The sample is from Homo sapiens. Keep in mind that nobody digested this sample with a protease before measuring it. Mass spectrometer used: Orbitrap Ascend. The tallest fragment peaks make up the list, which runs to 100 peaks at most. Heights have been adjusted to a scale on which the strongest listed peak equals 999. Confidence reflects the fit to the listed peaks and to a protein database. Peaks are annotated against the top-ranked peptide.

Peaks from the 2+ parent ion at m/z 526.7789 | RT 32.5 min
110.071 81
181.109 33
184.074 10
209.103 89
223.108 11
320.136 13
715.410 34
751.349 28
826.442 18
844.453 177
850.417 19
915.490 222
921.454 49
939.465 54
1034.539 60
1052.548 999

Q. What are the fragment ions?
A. 715.410 is y6+, 844.453 is y7+, 915.490 is y8+, 209.103 is b2+, 751.349 is b6+, 850.417 is b7+, 921.454 is b8+, 826.442 is y7-H2O+, 320.136 is b3-H2O+, 181.109 is a2+, 1052.548 is parent+, 110.071 is imm. H

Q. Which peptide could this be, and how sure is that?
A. HAEQERVAL
Estimated confidence: 99%

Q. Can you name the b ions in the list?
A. b2, b6, b7 and b8.

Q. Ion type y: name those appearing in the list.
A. y6, y7 and y8.

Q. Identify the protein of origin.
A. Centrosomal protein kizuna (KIZ, Q2M2Z5), residues 415 to 423.

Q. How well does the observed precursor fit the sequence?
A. With a calculated m/z of 526.7778, the error comes to +2.1 ppm.